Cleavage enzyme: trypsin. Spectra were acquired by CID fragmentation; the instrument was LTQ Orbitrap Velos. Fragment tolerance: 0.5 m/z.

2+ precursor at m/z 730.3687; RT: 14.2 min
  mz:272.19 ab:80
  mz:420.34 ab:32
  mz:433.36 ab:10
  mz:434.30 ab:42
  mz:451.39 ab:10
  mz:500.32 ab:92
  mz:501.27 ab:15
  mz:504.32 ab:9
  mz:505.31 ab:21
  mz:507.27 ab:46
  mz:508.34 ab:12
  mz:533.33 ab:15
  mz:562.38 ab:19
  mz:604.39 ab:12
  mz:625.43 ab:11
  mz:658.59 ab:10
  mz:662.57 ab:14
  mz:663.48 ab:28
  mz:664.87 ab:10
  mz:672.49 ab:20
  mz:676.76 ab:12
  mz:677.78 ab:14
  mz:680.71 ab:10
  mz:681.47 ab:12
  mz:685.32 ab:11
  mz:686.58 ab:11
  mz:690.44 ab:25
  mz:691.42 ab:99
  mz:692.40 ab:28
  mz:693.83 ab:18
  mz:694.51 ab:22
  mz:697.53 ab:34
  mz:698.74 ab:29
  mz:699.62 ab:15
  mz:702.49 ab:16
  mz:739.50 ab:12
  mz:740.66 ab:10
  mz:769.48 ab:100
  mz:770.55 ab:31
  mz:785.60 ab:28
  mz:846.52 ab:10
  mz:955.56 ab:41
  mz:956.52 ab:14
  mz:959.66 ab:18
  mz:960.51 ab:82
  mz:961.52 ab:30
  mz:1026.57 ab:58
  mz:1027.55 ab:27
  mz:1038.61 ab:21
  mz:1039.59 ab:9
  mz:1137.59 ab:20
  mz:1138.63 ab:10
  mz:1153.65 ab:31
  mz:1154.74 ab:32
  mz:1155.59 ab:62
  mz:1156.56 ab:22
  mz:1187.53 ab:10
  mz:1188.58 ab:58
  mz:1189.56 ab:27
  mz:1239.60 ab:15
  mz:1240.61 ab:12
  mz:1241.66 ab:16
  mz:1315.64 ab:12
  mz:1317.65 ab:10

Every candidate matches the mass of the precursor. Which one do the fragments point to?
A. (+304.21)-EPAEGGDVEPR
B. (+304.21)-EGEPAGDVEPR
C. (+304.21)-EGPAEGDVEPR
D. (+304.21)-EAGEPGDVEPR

Option D. b and y ion matches: 7 for A, 8 for B, 7 for C and 12 for D.

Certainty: confident
Peak labels: y2 272.19 | b1 434.30 | y4 500.32 | y4 M+1 501.27 | b2 505.31 | b3 562.38 | a4 663.48 | y6 672.49 | b4 691.42 | b4 M+1 692.40 | y7 769.48 | y7 M+1 770.55 | y9 955.56 | y9 M+1 956.52 | b7 960.51 | b7 M+1 961.52 | y10 1026.57 | y10 M+1 1027.55 | b9 1188.58 | b9 M+1 1189.56